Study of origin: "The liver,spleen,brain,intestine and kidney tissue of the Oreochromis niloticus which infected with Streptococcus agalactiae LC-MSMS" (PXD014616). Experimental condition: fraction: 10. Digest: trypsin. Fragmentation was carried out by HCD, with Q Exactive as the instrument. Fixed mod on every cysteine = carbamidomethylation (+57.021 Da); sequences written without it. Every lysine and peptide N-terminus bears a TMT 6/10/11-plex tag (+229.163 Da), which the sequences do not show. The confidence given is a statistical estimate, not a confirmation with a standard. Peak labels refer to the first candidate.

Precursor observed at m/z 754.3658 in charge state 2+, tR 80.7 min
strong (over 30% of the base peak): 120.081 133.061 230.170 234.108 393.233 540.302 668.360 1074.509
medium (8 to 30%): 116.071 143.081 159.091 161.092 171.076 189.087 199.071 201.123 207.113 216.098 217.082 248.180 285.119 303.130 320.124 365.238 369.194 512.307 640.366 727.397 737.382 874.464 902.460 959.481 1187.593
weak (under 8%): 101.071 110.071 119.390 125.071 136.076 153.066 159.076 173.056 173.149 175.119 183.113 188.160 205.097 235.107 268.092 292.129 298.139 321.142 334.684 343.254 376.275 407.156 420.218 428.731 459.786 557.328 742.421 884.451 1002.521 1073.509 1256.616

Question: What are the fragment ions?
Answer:
120.081 Imm-F
133.061 y1
1074.509 b7
230.170 whole tag
668.360 b3
234.108 y2
393.233 b1
540.302 b2
217.082 y2-17
737.382 b4-18
189.087 int. ST
171.076 int. ST-18
161.092 int. ST-28
959.481 b6
365.238 a1
902.460 b5
201.123 int. LS
320.124 int. FGD
216.098 y2-18
207.113 int. SF-28
303.130 y3-18
640.366 a3
512.307 a2
874.464 a5
1187.593 b8
235.107 int. SF
183.113 int. LS-18
407.156 int. SFGD
1256.616 b9-18
136.076 Imm-Y
101.071 Imm-Q
884.451 b5-18
173.056 int. GD
321.142 y3
205.097 int. FG
292.129 int. SFG

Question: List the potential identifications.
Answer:
  YFQSFGDLSTN	99%